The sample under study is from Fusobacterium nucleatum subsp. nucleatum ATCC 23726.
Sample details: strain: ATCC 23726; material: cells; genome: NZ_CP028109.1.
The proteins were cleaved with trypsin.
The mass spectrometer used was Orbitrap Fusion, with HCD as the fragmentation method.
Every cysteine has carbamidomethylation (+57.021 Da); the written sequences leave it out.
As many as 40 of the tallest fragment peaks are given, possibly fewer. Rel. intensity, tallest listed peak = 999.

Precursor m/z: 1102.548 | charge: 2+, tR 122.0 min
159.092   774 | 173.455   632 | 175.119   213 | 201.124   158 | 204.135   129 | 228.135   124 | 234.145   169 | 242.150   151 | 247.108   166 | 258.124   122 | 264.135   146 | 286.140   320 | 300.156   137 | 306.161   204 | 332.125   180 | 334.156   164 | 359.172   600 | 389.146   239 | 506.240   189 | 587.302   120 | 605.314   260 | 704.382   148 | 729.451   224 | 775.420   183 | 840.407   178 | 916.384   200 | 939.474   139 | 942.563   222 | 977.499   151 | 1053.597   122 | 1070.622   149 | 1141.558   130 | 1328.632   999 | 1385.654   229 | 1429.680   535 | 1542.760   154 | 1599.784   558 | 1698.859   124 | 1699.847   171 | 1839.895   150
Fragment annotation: 175.12 -> y1, 840.41 -> y7, 939.47 -> y8, 1328.63 -> y11, 1429.68 -> y12, 1542.76 -> y13, 1599.78 -> y14, 1698.86 -> y15, 359.17 -> b3, 506.24 -> b4, 605.31 -> b5, 775.42 -> b7, 587.30 -> b5-H2O, 201.12 -> internal VT, 258.12 -> internal AW, 306.16 -> internal WF-CO, 334.16 -> internal WF, 159.09 -> W immonium
Best candidate: TAWFVGITPEYVTACYIGR
Confidence in the match: confident
Modifications: only the fixed ones | Elemental formula: C103H150N24O28S | Calculated monoisotopic mass: 2203.0772 Da | Explained intensity: 57% | Backbone bonds with an ion: 9 of 18